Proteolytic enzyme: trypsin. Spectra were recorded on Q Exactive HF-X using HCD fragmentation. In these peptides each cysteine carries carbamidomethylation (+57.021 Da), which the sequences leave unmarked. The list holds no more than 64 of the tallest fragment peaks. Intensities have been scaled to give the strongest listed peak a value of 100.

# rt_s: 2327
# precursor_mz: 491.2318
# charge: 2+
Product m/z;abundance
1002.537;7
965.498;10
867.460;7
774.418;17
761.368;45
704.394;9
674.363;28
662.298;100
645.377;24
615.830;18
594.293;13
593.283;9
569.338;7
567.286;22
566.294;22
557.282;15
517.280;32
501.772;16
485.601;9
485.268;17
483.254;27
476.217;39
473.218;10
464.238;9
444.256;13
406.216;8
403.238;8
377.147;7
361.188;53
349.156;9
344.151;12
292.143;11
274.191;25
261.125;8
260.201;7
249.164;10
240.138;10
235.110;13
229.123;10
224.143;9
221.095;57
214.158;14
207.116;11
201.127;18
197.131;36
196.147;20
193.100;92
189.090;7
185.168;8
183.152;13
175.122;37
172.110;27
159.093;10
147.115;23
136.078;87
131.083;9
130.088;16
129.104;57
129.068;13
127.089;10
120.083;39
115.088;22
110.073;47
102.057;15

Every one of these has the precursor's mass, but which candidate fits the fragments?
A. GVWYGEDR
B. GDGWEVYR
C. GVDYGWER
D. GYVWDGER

GYVWDGER, labeled D.

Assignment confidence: confident, 99%
Interpreted peaks: 175.122: y_1; 361.188: y_3; 476.217: y_4; 662.298: y_5; 761.368: y_6; 221.095: b_2; 193.100: a_2; 102.057: immonium E; 136.078: immonium Y; 159.093: immonium W
Probably co-isolated: QIVEDLEKNEVR [z=3] - 274.191: y_2; 403.238: y_3; 517.280: y_4; 645.377: y_5; 774.418: y_6; 1002.537: y_8